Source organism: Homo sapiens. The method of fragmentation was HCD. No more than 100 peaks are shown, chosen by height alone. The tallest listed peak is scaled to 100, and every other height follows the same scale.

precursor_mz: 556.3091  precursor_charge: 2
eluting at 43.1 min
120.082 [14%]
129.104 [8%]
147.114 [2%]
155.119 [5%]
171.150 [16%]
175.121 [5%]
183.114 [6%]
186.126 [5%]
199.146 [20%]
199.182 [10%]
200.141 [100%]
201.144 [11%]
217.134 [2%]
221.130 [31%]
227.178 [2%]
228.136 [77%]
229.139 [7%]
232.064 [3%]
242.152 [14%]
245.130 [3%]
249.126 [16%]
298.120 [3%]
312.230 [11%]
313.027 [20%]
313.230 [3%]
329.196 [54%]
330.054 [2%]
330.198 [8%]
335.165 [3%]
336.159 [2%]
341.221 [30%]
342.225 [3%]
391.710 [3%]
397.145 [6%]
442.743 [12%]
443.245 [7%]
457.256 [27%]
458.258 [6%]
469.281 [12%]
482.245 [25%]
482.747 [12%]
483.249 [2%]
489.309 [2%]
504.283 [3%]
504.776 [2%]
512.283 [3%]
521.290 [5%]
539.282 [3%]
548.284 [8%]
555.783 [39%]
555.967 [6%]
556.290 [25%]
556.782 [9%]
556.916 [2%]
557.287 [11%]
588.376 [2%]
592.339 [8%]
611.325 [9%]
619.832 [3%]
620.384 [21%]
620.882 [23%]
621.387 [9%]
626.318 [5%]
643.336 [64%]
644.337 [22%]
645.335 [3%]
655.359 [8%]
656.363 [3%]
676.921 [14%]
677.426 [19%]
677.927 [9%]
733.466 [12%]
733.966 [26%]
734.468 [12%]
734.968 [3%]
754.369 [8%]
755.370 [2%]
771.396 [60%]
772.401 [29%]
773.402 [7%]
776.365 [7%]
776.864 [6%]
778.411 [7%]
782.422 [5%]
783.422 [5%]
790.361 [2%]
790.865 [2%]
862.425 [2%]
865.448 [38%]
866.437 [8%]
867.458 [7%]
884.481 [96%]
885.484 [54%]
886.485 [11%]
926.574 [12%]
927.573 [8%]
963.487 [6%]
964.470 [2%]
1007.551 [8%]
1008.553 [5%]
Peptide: NILQWQPGR
Confidence: 0.99
Calculated mass: 1110.5934 Da; Bond coverage: 6 of 8; Protein: Interleukin-22 receptor subunit alpha-2 (IL22RA2, Q969J5); Residues: 43-51; Organism: Homo sapiens; Order not shown by the fragments: N1-I2, P7-G8
Peaks accounted for: y1+ +R 175.121 | y3+ +PG 329.196 | y4+ +Q 457.256 | y5+ +W 643.336 | y6+ +Q 771.396 | y7+ +L 884.481 | y7++ 442.743 | b2+ +NI 228.136 | b3+ +L 341.221 | b4+ +Q 469.281 | b5+ +W 655.359 | b6+ +Q 783.422 | y6-NH3+ 754.369 | y7-NH3+ 867.458 | a2+ 200.141 | IL-CO internal 199.182 | IL internal 227.178 | LQ internal 242.152 | LQWQ internal 556.290 | a2+ isotope 201.144 | b2+ isotope 229.139 | y3+ isotope 330.198 | b3+ isotope 342.225 | y7++ isotope 443.245 | y4+ isotope 458.258 | y5+ isotope 644.337 | y5+ 2nd isotope 645.335 | b5+ isotope 656.363 | y6-NH3+ isotope 755.370 | y6+ isotope 772.401 | y6+ 2nd isotope 773.402 | y7+ isotope 885.484 | y7+ 2nd isotope 886.485